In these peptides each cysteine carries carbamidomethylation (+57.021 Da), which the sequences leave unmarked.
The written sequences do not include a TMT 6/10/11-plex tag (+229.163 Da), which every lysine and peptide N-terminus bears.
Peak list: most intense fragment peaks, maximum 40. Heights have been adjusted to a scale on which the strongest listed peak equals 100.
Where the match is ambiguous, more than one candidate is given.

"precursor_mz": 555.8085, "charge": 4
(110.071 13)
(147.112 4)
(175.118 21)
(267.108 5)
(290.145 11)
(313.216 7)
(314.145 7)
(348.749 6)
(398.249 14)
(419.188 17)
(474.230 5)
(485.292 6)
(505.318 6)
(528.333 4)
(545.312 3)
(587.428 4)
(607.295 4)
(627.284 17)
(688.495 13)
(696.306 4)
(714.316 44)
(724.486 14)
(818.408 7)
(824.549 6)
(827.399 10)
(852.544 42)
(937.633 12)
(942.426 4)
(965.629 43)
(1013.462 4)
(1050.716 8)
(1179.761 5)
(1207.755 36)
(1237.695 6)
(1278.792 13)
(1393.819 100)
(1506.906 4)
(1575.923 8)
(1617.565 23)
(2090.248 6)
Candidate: KHQLLEADISAHEDR
ID confidence: 99%
Modifications: only the fixed ones; Elemental formula: C90[13C]8H160N26[15N]2O30; Precursor error: -0.7 ppm; Backbone bonds with an ion: 12 of 14; Protein match: Spectrin alpha chain, non-erythrocytic 1 (Sptan1, P16546)
Annotation: 110.07: H immonium; 175.12: y1; 267.11: internal HE; 290.15: y2; 314.15: y5++; 419.19: y3; 587.43: b1; 627.28: y5; 696.31: y6-H2O; 714.32: y6; 724.49: b2; 824.55: a3; 827.40: y7; 852.54: b3; 937.63: a4; 942.43: y8; 965.63: b4; 1013.46: y9; 1179.76: a6; 1207.76: b6; 1278.79: b7; 1393.82: b8; 1506.91: b9; 1575.92: b10-H2O

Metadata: Organism: Mus musculus. The sample: strain: C57BL/6J; genotype: wild type. Peptides were generated by digestion with trypsin. Instrument: Orbitrap Fusion Lumos.